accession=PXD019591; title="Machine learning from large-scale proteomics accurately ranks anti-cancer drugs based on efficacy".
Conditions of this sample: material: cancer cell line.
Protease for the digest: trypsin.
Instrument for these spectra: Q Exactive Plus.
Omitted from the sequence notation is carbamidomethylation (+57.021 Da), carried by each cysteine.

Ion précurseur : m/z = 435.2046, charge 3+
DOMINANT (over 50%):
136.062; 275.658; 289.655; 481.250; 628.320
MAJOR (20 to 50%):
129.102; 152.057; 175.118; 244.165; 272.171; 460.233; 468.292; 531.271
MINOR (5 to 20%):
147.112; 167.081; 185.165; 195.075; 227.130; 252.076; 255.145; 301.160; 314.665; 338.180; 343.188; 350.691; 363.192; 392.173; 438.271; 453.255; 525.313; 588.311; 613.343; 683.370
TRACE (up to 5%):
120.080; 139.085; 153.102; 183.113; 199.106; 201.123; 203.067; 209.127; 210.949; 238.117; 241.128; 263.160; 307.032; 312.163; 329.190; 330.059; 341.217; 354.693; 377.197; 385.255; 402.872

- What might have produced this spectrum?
  SRGPT[+79.9663]PPAMGPR - 95% or S[+79.9663]RGPTPPAMGPR - 5%
Same sequence; the site is what is uncertain.

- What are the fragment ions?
  y1 at 175.12 | b5-H3PO4²⁺ at 241.13 | y2-NH3 at 255.15 | y2 at 272.17 | b6-H3PO4²⁺ at 289.66 | b3 at 301.16 | y3-NH3 at 312.16 | y6²⁺ at 314.67 | y3 at 329.19 | b7-H3PO4²⁺ at 338.18 | y7²⁺ at 363.19 | y4 at 460.23 | b5-H3PO4 at 481.25 | y5 at 531.27 | y6 at 628.32